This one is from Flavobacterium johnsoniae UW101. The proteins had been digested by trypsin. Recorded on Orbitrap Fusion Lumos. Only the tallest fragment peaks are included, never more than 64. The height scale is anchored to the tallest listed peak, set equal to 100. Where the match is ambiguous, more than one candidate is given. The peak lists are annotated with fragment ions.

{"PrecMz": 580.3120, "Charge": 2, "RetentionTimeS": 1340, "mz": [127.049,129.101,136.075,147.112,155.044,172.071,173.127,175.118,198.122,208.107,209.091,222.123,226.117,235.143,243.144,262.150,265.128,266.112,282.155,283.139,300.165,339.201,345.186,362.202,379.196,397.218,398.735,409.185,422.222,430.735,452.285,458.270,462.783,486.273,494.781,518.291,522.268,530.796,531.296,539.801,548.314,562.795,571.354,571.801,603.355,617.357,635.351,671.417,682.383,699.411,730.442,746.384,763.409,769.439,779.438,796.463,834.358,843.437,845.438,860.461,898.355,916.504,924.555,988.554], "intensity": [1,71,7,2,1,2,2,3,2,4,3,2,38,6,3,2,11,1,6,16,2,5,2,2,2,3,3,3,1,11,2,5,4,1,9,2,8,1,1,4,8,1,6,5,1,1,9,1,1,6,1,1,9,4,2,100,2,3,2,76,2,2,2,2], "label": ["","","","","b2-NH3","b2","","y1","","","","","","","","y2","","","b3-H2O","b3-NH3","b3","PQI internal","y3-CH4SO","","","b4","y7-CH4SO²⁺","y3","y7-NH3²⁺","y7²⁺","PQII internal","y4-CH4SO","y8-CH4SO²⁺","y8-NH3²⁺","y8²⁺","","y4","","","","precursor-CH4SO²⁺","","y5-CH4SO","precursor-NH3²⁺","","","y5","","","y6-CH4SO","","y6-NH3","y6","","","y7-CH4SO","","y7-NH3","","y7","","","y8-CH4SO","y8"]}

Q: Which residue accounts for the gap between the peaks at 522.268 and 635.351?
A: Gap 113.083: leucine or isoleucine (L/I), residue mass 113.084.

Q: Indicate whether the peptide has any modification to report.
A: Yes, the peptide bears oxidation on M8.

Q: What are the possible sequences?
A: GNKPQIIM(ox)SR
Confidence in the match: very strong

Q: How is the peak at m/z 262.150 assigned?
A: At m/z 262.150 the ion is y2, which denotes the last 2 residues (SR), charge 1+.

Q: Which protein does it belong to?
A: Transcription termination/antitermination protein NusA (nusA, A5FJF8), residues 193 to 202.